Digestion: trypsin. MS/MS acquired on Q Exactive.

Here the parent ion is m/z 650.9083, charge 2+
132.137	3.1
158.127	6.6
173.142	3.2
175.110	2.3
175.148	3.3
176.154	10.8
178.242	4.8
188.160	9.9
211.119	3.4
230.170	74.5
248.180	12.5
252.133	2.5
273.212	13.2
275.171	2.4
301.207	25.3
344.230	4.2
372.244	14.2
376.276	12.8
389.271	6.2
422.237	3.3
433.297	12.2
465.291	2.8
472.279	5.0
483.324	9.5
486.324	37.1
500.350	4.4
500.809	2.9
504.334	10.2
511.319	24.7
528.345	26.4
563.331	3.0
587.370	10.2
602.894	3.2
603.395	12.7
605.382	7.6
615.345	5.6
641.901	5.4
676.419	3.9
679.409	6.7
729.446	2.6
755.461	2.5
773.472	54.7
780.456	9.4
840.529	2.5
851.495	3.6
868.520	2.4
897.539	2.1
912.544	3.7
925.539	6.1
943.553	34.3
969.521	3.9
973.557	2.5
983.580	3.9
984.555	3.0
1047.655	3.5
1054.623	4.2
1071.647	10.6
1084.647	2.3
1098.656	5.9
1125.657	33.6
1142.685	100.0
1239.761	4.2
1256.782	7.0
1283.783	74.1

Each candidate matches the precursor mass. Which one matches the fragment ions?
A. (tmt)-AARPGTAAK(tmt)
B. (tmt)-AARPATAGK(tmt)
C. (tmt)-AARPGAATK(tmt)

Answer: B
Matched ions (b and y): 9 for A, 13 for B and 9 for C.

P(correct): 0.99
Annotated peaks: y1 +K(tmt) 376.276, y2 +G 433.297, y3 +A 504.334, y4 +T 605.382, y5 +A 676.419, y6 +P 773.472, y7++ +R 465.291, y8++ +A 500.809, b1 +(tmt)-A 301.207, b2 +A 372.244, b3 +R 528.345, b7 868.520, b8 +G 925.539, y3-H2O 486.324, y4-H2O 587.370, y6-H2O 755.461, y7-NH3 912.544, y8-NH3 983.580, b3-NH3 511.319, b5-NH3 679.409, b6-NH3 780.456, b7-NH3 851.495, a1 273.212, a3 500.350, a7 840.529, prec-H2O++ 641.901, cleaved tag 230.170